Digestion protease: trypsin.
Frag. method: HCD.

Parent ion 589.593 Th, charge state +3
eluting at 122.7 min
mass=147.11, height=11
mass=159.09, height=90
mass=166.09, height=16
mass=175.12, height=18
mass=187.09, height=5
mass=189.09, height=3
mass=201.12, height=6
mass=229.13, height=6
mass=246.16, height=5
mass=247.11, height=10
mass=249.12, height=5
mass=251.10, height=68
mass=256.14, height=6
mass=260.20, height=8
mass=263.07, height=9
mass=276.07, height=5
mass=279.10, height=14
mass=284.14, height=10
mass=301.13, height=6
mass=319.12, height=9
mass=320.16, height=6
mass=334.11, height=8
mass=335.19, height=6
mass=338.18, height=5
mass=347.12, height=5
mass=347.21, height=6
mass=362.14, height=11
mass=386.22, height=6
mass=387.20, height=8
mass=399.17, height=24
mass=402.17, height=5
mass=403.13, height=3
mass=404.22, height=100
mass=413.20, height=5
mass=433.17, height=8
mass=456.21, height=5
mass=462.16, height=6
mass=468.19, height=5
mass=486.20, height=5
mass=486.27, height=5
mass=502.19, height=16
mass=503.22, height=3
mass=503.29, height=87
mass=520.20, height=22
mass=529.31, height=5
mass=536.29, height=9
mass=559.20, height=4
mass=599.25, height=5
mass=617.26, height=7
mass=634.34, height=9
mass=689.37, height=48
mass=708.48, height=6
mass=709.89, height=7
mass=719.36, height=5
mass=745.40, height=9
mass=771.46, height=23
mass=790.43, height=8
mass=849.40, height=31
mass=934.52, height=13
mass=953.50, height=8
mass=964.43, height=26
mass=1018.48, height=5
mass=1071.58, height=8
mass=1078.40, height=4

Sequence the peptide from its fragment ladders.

A neutral mass of 1765.757 Da follows from the precursor at m/z 589.593 with charge 3+.

y series, read from the C-terminus, beginning at water plus a proton (19.018):
y1 175.12: +156.10 = R
y2 246.16: +71.04 = A
y3 347.21: +101.05 = T
y4 404.22: +57.01 = G
y5 503.29: +99.07 = V
y6 689.37: +186.08 = W
y7 849.40: +160.03 = C(+57.02)
y8 964.43: +115.03 = D
Between the last y ion and the whole peptide (MH+): 802.33 = a gap, not read here

b series, read from the N-terminus, beginning at a proton (1.007):
b2 247.11: +246.10 = maybe M(+15.99) + V; order not shown
b3 362.14: +115.03 = D
b4 433.17: +71.03 = A
b5 520.20: +87.03 = S
b6 617.26: +97.06 = P
b ion 1078.40: +461.14 = a gap, not read here

Between the cleavages of b 617.26 and y 964.43, by the precursor mass: 186.08 = W

The steps fix [246.10]DASPWDC[+57.0215]WVGTAR, where a mass stands for residues that they leave open.

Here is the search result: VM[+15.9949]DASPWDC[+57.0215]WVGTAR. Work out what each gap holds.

246.10 = VM[+15.9949] (calculated 246.104)
Peptide mass: 1765.755 Da (calculated).

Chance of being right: 99%
Fragment annotation: imm. W = 159.09; y1+ = 175.12; y2-NH3+ = 229.13; y2+ = 246.16; b2+ = 247.11; int. PW-CO = 256.14; int. M[+15.9949]D = 263.07; int. DC[+57.0215] = 276.07; int. PW = 284.14; int. C[+57.0215]W-CO = 319.12; int. M[+15.9949]DA = 334.11; int. C[+57.0215]W = 347.12; y3+ = 347.21; b3+ = 362.14; y4-H2O+ = 386.22; y4-NH3+ = 387.20; int. PWD = 399.17; y4+ = 404.22; b4+ = 433.17; b5-CH4SO+ = 456.21; int. SPWD = 486.20; y5-NH3+ = 486.27; b5-H2O+ = 502.19; y5+ = 503.29; b5+ = 520.20; int. PWDC[+57.0215] = 559.20; b6-H2O+ = 599.25; b6+ = 617.26; y6+ = 689.37; y7+ = 849.40; y8+ = 964.43; b9+ = 1078.40